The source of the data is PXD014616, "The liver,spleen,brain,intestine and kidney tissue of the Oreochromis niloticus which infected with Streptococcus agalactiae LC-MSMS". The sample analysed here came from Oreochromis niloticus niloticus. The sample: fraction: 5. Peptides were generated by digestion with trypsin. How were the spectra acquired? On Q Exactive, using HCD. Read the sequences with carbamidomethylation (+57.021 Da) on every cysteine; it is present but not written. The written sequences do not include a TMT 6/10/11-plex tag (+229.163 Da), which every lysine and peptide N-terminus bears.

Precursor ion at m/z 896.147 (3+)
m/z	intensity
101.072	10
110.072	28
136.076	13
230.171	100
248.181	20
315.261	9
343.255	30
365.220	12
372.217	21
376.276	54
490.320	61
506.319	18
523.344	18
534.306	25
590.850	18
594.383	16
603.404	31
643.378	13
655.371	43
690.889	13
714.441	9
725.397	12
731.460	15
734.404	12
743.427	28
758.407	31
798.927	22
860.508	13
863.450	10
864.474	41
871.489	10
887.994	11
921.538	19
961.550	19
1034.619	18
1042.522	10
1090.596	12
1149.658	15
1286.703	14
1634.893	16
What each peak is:
- y1 +K, 376.276
- y2 +N, 490.320
- y3 +I, 603.404
- y4 +Q, 731.460
- y5 +E, 860.508
- y6 +T, 961.550
- y7 +E, 1090.596
- b1 +I, 343.255
- b4 +RED, 743.427
- b4^2, 372.217
- b7^2 +LPN, 534.306
- b8^2 +L, 590.850
- b9^2 +E, 655.371
- b10^2 +A, 690.889
- b11^2 +S, 734.404
- b12^2 +E, 798.927
- b13^2 +E, 863.450
- b16^2 +TEQ, 1042.522
- y4-NH3, 714.441
- b11-H2O^2, 725.397
- a1, 315.261
- imm Q, 101.072
- tag ion, 230.171
ID: IREDLPNLEASEETEQINK [0.99]
Calculated monoisotopic mass: 2685.4227 Da | Bonds covered: 14 of 18 | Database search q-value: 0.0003 | Taxon: Oreochromis niloticus | Order not shown by the fragments: R2-D4, L5-N7